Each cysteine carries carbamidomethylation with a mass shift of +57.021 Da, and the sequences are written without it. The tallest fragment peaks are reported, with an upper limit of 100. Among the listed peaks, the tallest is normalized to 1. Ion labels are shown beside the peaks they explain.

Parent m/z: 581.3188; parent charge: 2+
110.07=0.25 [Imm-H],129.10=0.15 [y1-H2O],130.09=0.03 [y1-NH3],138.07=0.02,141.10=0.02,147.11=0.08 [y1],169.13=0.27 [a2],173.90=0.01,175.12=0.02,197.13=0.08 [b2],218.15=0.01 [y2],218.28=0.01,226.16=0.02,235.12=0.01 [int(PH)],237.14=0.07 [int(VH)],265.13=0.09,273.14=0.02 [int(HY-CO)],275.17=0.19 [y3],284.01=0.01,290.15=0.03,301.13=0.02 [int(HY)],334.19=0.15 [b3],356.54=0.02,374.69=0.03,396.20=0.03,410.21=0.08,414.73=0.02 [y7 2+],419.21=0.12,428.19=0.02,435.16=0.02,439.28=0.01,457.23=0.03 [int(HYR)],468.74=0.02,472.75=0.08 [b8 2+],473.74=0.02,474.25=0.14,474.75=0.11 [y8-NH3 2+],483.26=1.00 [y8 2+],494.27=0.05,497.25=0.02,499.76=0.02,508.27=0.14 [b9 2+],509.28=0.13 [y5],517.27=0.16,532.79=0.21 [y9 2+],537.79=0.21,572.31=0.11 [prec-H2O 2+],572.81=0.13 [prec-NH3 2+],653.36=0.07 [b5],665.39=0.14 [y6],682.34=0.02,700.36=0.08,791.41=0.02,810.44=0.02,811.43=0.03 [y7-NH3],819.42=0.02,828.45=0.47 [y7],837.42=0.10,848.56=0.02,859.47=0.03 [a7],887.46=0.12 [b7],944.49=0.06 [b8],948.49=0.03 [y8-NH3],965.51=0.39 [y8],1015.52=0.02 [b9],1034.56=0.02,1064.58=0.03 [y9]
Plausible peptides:
#1 PVHYRPHGAK [near certain, 99%]
PTMs: none
Chemical formula: C53H80N18O12
Mass error: +2.4 ppm
Share of listed intensity explained: 75%
Source protein: Large ribosomal subunit protein bL28m (MRPL28, Q13084)
Location: 40-49
Precursor neutral mass: 1160.623 Da

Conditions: Taxon: Homo sapiens. Spectra were acquired by HCD fragmentation.